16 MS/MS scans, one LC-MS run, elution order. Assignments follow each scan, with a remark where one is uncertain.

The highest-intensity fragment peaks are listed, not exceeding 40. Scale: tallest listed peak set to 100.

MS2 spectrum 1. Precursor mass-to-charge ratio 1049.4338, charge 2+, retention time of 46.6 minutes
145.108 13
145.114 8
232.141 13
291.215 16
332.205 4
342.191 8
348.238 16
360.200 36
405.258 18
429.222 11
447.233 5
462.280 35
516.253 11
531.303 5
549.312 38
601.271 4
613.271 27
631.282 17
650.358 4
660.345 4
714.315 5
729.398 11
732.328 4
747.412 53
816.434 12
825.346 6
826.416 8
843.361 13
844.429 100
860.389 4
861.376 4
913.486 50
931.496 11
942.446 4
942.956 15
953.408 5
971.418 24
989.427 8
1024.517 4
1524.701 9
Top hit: [iTRAQ4plex]-SQSS[Phospho]DTEQPS[Phospho]PTSGGGK[iTRAQ4plex] 0.80; alternatively [iTRAQ4plex]-SQSSDT[Phospho]EQPS[Phospho]PTSGGGK[iTRAQ4plex] 0.15
Annotated peaks for the first candidate: 291.215 is y(1), 348.238 is y(2), 405.258 is y(3), 462.280 is y(4), 549.312 is y(5), 650.358 is y(6), 747.412 is y(7), 232.141 is b(1), 360.200 is b(2), 447.233 is b(3), 531.303 is y(5)-18, 729.398 is y(7)-18, 816.434 is y(8)-98, 913.486 is y(9)-98, 342.191 is b(2)-18, 429.222 is b(3)-18, 516.253 is b(4)-98, 631.282 is b(5)-98, 732.328 is b(6)-98, 861.376 is b(7)-98, 989.427 is b(8)-98, 332.205 is a(2), 145.108 is intact tag

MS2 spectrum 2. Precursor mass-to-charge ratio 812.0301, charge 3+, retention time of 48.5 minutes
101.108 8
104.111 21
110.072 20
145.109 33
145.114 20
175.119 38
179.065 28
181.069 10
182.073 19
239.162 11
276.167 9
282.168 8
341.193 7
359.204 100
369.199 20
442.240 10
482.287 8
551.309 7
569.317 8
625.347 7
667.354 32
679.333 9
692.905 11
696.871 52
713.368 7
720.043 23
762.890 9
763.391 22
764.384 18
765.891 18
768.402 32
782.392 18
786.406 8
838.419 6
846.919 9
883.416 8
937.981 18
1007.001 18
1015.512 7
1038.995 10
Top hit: [iTRAQ4plex]-HSLSGSS[Phospho]PGM[Oxidation]K[iTRAQ4plex]DTPQT[Phospho]PSR 0.90
Annotated peaks: 175.119 is y(1), 359.204 is y(3), 282.168 is b(1), 369.199 is b(2), 482.287 is b(3), 569.317 is b(4), 713.368 is b(6), 341.193 is y(3)-18, 442.240 is y(4)-98, 667.354 is y(6)-98, 768.402 is y(7)-98, 883.416 is y(8)-98, 551.309 is b(4)-18, 782.392 is b(7)-98, 110.072 is Imm-H, 145.109 is intact tag

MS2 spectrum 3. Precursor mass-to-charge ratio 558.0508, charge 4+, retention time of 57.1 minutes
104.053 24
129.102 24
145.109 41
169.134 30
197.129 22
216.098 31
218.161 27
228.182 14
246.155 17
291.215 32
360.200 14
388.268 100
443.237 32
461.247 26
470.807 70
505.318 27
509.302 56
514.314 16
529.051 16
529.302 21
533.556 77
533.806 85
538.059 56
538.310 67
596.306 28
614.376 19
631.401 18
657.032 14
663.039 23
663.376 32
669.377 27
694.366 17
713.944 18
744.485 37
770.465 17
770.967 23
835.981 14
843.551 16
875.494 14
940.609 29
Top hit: [iTRAQ4plex]-TNTMNGSK[iTRAQ4plex]S[Phospho]PVISRPK[iTRAQ4plex] 0.95
Annotated peaks: 291.215 is y(1), 388.268 is y(2), 631.401 is y(4), 744.485 is y(5), 843.551 is y(6), 940.609 is y(7), 470.807 is y(7)^2, 246.155 is b(1), 360.200 is b(2), 461.247 is b(3), 614.376 is y(4)-17, 505.318 is y(8)-98^2, 770.465 is y(12)-98^2, 835.981 is y(13)-98^2, 443.237 is b(3)-18, 596.306 is b(9)-98^2, 694.366 is b(11)-98^2, 218.161 is a(1), 533.556 is p-98^4, 169.134 is PV-28 internal, 197.129 is PV internal, 216.098 is NT internal, 104.053 is Imm-M, 145.109 is intact tag, 533.806 is p-98^4+i, 770.967 is y(12)-98^2+i

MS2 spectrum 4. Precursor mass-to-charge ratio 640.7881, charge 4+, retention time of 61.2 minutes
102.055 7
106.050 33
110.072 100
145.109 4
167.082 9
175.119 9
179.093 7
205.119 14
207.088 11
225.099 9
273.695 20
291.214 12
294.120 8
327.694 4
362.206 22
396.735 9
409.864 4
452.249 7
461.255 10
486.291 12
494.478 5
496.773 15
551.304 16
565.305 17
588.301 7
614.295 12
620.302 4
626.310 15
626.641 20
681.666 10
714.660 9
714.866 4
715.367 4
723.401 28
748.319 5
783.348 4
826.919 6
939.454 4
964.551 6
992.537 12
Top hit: [iTRAQ4plex]-RGQPAS[Phospho]PTAHMVSHSHS[Phospho]PSVVS 0.55; alternatively [iTRAQ4plex]-RGQPAS[Phospho]PTAHMVSHS[Phospho]HSPSVVS 0.10; alternatively [iTRAQ4plex]-RGQPAS[Phospho]PTAHMVS[Phospho]HSHSPSVVS 0.10; alternatively [iTRAQ4plex]-RGQPAS[Phospho]PTAHMVSHSHSPS[Phospho]VVS 0.10
Annotated peaks for the first candidate: 106.050 is y(1), 205.119 is y(2), 486.291 is b(3), 327.694 is b(5)^2, 614.295 is b(10)^2, 409.864 is b(10)^3, 723.401 is b(6)-98, 362.206 is b(6)-98^2, 461.255 is b(8)-98^2, 992.537 is b(9)-98, 496.773 is b(9)-98^2, 565.305 is b(10)-98^2, 207.088 is SH-18 internal, 225.099 is SH internal, 110.072 is Imm-H, 145.109 is intact tag

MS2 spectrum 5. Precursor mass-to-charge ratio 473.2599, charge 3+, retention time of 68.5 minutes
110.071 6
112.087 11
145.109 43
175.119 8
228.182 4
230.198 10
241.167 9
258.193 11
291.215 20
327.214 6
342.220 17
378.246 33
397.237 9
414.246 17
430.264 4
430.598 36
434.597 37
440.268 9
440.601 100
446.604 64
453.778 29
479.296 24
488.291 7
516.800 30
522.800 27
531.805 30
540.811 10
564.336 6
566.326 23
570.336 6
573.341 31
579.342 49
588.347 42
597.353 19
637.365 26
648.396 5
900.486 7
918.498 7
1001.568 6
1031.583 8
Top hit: [iTRAQ4plex]-LSS[Phospho]LRASTSK[iTRAQ4plex] 0.70; alternatively [iTRAQ4plex]-LS[Phospho]SLRASTSK[iTRAQ4plex] 0.30
Annotated peaks for the first candidate: 291.215 is y(1), 378.246 is y(2), 479.296 is y(3), 566.326 is y(4), 637.365 is y(5), 397.237 is y(6)^2, 453.778 is y(7)^2, 258.193 is b(1), 488.291 is y(8)-98^2, 531.805 is y(9)-98^2, 327.214 is b(2)-18, 414.246 is b(3)-98, 342.220 is b(5)-98^2, 230.198 is a(1), 440.601 is p-98^3, 112.087 is Imm-R-17, 145.109 is intact tag

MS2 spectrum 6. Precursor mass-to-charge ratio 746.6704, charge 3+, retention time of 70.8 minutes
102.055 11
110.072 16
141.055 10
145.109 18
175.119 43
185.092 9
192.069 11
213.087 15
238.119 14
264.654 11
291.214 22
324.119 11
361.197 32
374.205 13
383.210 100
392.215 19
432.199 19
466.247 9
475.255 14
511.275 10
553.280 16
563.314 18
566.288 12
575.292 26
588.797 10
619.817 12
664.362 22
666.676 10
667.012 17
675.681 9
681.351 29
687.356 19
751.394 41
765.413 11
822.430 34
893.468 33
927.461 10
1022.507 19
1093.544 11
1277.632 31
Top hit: [iTRAQ4plex]-GTS[Phospho]RPGT[Phospho]PSAEAASTSSTLR 0.65; alternatively [iTRAQ4plex]-GT[Phospho]SRPGT[Phospho]PSAEAASTSSTLR 0.30
Annotated peaks for the first candidate: 175.119 is y(1), 563.314 is y(5), 664.362 is y(6), 751.394 is y(7), 822.430 is y(8), 893.468 is y(9), 1022.507 is y(10), 1093.544 is y(11), 1277.632 is y(13), 264.654 is b(4)-98^2, 432.199 is b(7)-98^2, 102.055 is Imm-E, 145.109 is intact tag

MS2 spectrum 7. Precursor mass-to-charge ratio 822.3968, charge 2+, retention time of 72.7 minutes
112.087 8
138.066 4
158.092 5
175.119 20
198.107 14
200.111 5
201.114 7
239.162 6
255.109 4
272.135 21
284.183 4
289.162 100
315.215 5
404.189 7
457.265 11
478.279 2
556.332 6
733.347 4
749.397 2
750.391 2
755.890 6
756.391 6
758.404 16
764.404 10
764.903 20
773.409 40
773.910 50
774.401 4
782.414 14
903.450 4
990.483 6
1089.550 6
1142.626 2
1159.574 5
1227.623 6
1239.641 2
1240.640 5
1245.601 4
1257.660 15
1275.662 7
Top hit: [iTRAQ4plex]-RSS[Phospho]VSGISLEDNR 0.60; alternatively [iTRAQ4plex]-RS[Phospho]SVSGISLEDNR 0.40
Annotated peaks for the first candidate: 175.119 is y(1), 289.162 is y(2), 404.189 is y(3), 733.347 is y(6), 903.450 is y(8), 990.483 is y(9), 1089.550 is y(10), 158.092 is y(1)-17, 272.135 is y(2)-17, 1245.601 is y(12)-98, 457.265 is b(3)-98, 556.332 is b(4)-98, 1142.626 is b(10)-98, 1257.660 is b(11)-98, 773.409 is p-98^2, 112.087 is Imm-R-17, 773.910 is p-98^2+i

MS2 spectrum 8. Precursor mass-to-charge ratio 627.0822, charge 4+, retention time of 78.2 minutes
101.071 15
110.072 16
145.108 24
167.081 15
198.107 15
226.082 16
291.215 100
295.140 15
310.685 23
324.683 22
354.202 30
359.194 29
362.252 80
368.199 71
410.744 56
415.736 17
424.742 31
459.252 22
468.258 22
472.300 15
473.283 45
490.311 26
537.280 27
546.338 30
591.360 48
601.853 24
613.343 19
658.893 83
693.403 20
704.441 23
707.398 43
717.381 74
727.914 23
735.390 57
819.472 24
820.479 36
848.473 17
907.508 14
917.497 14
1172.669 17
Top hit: [iTRAQ4plex]-RYPSSISSS[Phospho]PQK[iTRAQ4plex]DLTQAK[iTRAQ4plex] 0.90; alternatively [iTRAQ4plex]-RYPSSIS[Phospho]SSPQK[iTRAQ4plex]DLTQAK[iTRAQ4plex] 0.05
Annotated peaks for the first candidate: 291.215 is y(1), 362.252 is y(2), 490.311 is y(3), 591.360 is y(4), 704.441 is y(5), 819.472 is y(6), 546.338 is y(7)^2, 658.893 is y(9)^2, 324.683 is b(4)^2, 735.390 is b(5), 368.199 is b(5)^2, 848.473 is b(6), 424.742 is b(6)^2, 468.258 is b(7)^2, 472.300 is y(3)-18, 473.283 is y(3)-17, 601.853 is y(8)-17^2, 693.403 is y(10)-98^2, 717.381 is b(5)-18, 359.194 is b(5)-18^2, 415.736 is b(6)-18^2, 917.497 is b(7)-18, 459.252 is b(7)-18^2, 707.398 is a(5), 820.479 is a(6), 613.343 is PQK[iTRAQ4plex]D internal, 101.071 is Imm-Q, 145.108 is intact tag

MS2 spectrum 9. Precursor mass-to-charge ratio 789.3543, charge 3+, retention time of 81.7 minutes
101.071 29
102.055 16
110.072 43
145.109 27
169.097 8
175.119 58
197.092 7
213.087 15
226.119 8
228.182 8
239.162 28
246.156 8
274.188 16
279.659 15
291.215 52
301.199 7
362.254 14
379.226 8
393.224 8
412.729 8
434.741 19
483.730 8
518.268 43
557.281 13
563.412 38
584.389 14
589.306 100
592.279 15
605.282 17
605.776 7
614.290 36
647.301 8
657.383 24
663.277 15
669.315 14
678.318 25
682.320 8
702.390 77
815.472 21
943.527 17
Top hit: [iTRAQ4plex]-SRTS[Phospho]VQT[Phospho]EDDQLIAGQSAR 0.40; alternatively [iTRAQ4plex]-S[Phospho]RTSVQT[Phospho]EDDQLIAGQSAR 0.35; alternatively [iTRAQ4plex]-SRT[Phospho]SVQT[Phospho]EDDQLIAGQSAR 0.20
Annotated peaks for the first candidate: 175.119 is y(1), 246.156 is y(2), 518.268 is y(5), 589.306 is y(6), 702.390 is y(7), 815.472 is y(8), 943.527 is y(9), 279.659 is b(4)-98^2, 657.383 is b(5)-98, 393.224 is b(6)-98^2, 483.730 is b(7)-98^2, 663.277 is b(10)-98^2, 101.071 is Imm-Q, 102.055 is Imm-E, 145.109 is intact tag

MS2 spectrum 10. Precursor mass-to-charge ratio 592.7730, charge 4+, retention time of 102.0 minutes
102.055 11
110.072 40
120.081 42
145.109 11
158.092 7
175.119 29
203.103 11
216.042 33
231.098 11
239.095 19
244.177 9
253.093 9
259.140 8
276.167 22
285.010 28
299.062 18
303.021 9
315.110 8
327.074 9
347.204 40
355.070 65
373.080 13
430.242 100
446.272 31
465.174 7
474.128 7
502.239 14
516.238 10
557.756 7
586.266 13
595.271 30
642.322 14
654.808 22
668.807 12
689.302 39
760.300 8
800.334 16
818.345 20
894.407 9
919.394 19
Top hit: [iTRAQ4plex]-VADPDHDHTGFLTEY[Phospho]VATR 0.99
Annotated peaks: 175.119 is y(1), 276.167 is y(2), 347.204 is y(3), 446.272 is y(4), 689.302 is y(5), 818.345 is y(6), 919.394 is y(7), 244.177 is b(1), 430.242 is b(3), 642.322 is b(5), 894.407 is b(7), 516.238 is b(8)^2, 595.271 is b(10)^2, 668.807 is b(11)^2, 158.092 is y(1)-17, 259.140 is y(2)-17, 800.334 is y(6)-18, 557.756 is b(9)-18^2, 586.266 is b(10)-18^2, 203.103 is TE-28 internal, 231.098 is TE internal, 253.093 is DH internal, 355.070 is EY[Phospho]-18 internal, 373.080 is EY[Phospho] internal, 465.174 is DPDH internal, 474.128 is TEY[Phospho] internal, 102.055 is Imm-E, 110.072 is Imm-H, 120.081 is Imm-F, 216.042 is Imm-Y(ph), 145.109 is intact tag

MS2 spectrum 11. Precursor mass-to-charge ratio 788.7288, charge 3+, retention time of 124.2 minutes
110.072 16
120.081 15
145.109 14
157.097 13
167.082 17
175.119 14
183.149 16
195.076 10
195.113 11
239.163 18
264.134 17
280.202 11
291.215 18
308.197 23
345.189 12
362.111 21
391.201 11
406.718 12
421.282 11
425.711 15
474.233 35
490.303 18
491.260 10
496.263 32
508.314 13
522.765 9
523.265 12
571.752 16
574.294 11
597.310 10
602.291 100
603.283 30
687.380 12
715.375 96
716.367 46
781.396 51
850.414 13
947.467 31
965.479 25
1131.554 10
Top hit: [iTRAQ4plex]-AEEQLPPLLSPPS[Phospho]PSTPHSR 0.99
Annotated peaks: 175.119 is y(1), 496.263 is y(4), 597.310 is y(5), 781.396 is y(7), 391.201 is y(7)^2, 571.752 is y(10)^2, 345.189 is b(2), 474.233 is b(3), 602.291 is b(4), 715.375 is b(5), 850.414 is y(8)-98, 425.711 is y(8)-98^2, 947.467 is y(9)-98, 522.765 is y(10)-98^2, 1131.554 is y(11)-98, 574.294 is a(4), 687.380 is a(5), 195.113 is PP internal, 308.197 is LPP internal, 362.111 is PPS[Phospho] internal, 421.282 is LPPL internal, 508.314 is PPLLS internal, 110.072 is Imm-H, 145.109 is intact tag, 523.265 is y(10)-98^2+i

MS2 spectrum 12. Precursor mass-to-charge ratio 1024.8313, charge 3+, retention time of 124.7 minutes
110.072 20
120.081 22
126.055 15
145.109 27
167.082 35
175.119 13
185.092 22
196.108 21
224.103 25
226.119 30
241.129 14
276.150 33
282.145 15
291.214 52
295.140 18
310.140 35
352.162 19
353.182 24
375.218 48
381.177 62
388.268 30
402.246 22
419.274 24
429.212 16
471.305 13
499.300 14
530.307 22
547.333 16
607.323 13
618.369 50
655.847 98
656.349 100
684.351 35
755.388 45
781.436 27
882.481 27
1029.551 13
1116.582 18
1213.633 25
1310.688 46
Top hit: [iTRAQ4plex]-MVPPDAPS[Phospho]SVSTGSPQPPSFTYAQQK[iTRAQ4plex] 0.40; alternatively [iTRAQ4plex]-MVPPDAPSS[Phospho]VSTGSPQPPSFTYAQQK[iTRAQ4plex] 0.25; alternatively [iTRAQ4plex]-MVPPDAPSSVSTGS[Phospho]PQPPSFTYAQQK[iTRAQ4plex] 0.25; alternatively [iTRAQ4plex]-MVPPDAPSSVS[Phospho]TGSPQPPSFTYAQQK[iTRAQ4plex] 0.05
Annotated peaks for the first candidate: 291.214 is y(1), 419.274 is y(2), 547.333 is y(3), 618.369 is y(4), 781.436 is y(5), 882.481 is y(6), 1029.551 is y(7), 1116.582 is y(8), 1213.633 is y(9), 607.323 is y(9)^2, 1310.688 is y(10), 655.847 is y(10)^2, 276.150 is b(1), 375.218 is b(2), 684.351 is b(5), 755.388 is b(6), 402.246 is y(2)-17, 530.307 is y(3)-17, 167.082 is SP-18 internal, 185.092 is SP internal, 226.119 is PQ internal, 282.145 is PPS internal, 310.140 is PPD internal, 381.177 is PPDA internal, 429.212 is PPSF internal, 120.081 is Imm-F, 145.109 is intact tag, 656.349 is y(10)^2+i

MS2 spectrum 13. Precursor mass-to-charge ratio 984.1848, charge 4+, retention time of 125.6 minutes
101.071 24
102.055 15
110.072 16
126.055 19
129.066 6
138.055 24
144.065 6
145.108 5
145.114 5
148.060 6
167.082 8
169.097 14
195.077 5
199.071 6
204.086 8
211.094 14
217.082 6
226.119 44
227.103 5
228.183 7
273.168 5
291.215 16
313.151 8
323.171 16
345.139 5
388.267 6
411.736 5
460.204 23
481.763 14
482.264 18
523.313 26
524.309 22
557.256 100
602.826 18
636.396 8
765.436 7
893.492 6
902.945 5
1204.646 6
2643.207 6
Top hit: [iTRAQ4plex]-QLHIEGAS[Phospho]LELS[Phospho]DDDTESK[iTRAQ4plex]TSDVNDTQPPQSE 0.20; alternatively [iTRAQ4plex]-QLHIEGAS[Phospho]LELSDDDTESK[iTRAQ4plex]TS[Phospho]DVNDTQPPQSE 0.20; alternatively [iTRAQ4plex]-QLHIEGAS[Phospho]LELSDDDTES[Phospho]K[iTRAQ4plex]TSDVNDTQPPQSE 0.20; alternatively [iTRAQ4plex]-QLHIEGAS[Phospho]LELSDDDT[Phospho]ESK[iTRAQ4plex]TSDVNDTQPPQSE 0.10
Annotated peaks for the first candidate: 148.060 is y(1), 460.204 is y(4), 557.256 is y(5), 273.168 is b(1), 523.313 is b(3), 636.396 is b(4), 765.436 is b(5), 411.736 is b(6)^2, 893.492 is b(7), 217.082 is y(2)-18, 345.139 is y(3)-18, 481.763 is b(8)-98^2, 1204.646 is b(10)-98, 602.826 is b(10)-98^2, 129.066 is GA internal, 226.119 is QP internal, 313.151 is PQS internal, 323.171 is QPP internal, 101.071 is Imm-Q, 102.055 is Imm-E, 110.072 is Imm-H, 145.108 is intact tag

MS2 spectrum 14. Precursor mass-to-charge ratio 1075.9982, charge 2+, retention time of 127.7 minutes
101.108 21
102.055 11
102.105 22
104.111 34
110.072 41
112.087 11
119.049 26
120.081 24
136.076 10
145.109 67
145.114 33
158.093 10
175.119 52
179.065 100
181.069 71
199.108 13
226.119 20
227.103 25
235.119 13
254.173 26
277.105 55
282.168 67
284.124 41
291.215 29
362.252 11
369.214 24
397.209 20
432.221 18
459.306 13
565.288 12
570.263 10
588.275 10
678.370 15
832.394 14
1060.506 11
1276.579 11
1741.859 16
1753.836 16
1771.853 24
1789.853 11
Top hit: [iTRAQ4plex]-HPEGIVSEVEMLSS[Phospho]QER 0.70; alternatively [iTRAQ4plex]-HPEGIVSEVEMLS[Phospho]SQER 0.30
Annotated peaks for the first candidate: 175.119 is y(1), 432.221 is y(3), 282.168 is b(1), 565.288 is b(4), 678.370 is b(5), 158.093 is y(1)-17, 588.275 is y(5)-98, 832.394 is y(7)-98, 1060.506 is y(9)-98, 1276.579 is y(11)-98, 1771.853 is y(16)-98, 254.173 is a(1), 284.124 is PEG internal, 397.209 is PEGI internal, 102.055 is Imm-E, 110.072 is Imm-H, 112.087 is Imm-R-17, 145.109 is intact tag

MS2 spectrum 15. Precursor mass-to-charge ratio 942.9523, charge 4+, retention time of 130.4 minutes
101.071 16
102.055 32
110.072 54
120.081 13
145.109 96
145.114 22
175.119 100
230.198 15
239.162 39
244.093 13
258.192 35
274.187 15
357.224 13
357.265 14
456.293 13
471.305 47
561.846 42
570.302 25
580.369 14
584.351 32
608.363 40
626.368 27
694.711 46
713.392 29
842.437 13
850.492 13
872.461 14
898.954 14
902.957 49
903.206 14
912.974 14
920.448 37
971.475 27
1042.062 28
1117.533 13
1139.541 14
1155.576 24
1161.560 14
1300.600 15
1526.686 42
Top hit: [iTRAQ4plex]-IVNHLEK[iTRAQ4plex]ESQEFLRS[Phospho]PEAEEEEEQVM[Oxidation]VR 0.60; alternatively [iTRAQ4plex]-IVNHLEK[iTRAQ4plex]ES[Phospho]QEFLRSPEAEEEEEQVM[Oxidation]VR 0.30
Annotated peaks for the first candidate: 175.119 is y(1), 274.187 is y(2), 258.192 is b(1), 357.265 is b(2), 471.305 is b(3), 608.363 is b(4), 850.492 is b(6), 561.846 is b(7)^2, 626.368 is b(8)^2, 357.224 is y(3)-64, 456.293 is y(4)-64, 584.351 is y(5)-64, 713.392 is y(6)-64, 842.437 is y(7)-64, 971.475 is y(8)-64, 1300.600 is y(11)-64, 230.198 is a(1), 580.369 is a(4), 101.071 is Imm-Q, 102.055 is Imm-E, 110.072 is Imm-H, 120.081 is Imm-F, 145.109 is intact tag

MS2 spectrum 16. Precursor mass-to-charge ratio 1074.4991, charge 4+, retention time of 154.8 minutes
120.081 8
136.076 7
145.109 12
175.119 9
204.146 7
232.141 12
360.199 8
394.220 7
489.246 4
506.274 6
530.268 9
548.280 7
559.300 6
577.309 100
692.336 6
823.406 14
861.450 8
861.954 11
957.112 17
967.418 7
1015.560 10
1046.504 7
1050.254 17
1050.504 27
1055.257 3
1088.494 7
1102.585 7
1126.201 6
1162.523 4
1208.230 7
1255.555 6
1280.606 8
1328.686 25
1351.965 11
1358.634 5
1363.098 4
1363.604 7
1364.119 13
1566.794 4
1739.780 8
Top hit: [iTRAQ4plex]-SQSTFQLYSEAEREASWSEDRPGT[Phospho]PESPLLDAPFSR 0.65; alternatively [iTRAQ4plex]-SQSTFQLYS[Phospho]EAEREASWSEDRPGTPESPLLDAPFSR 0.05; alternatively [iTRAQ4plex]-SQSTFQLYSEAEREAS[Phospho]WSEDRPGTPESPLLDAPFSR 0.05; alternatively [iTRAQ4plex]-SQSTFQLYSEAEREASWS[Phospho]EDRPGTPESPLLDAPFSR 0.05
Annotated peaks for the first candidate: 175.119 is y(1), 506.274 is y(4), 577.309 is y(5), 692.336 is y(6), 1015.560 is y(9), 1102.585 is y(10), 1328.686 is y(12), 232.141 is b(1), 360.199 is b(2), 548.280 is b(4), 823.406 is b(6), 489.246 is y(4)-17, 559.300 is y(5)-18, 861.450 is y(16)-98^2, 530.268 is b(4)-18, 204.146 is a(1), 120.081 is Imm-F, 136.076 is Imm-Y, 145.109 is intact tag, 861.954 is y(16)-98^2+i

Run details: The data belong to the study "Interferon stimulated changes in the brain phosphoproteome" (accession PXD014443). In terms of species, the sample is from Mus musculus. Recorded for this sample: material: primary astrocytes; extract: singly phosphorylated peptides; fraction: 2. Proteins were proteolysed with trypsin. Instrument = Q Exactive.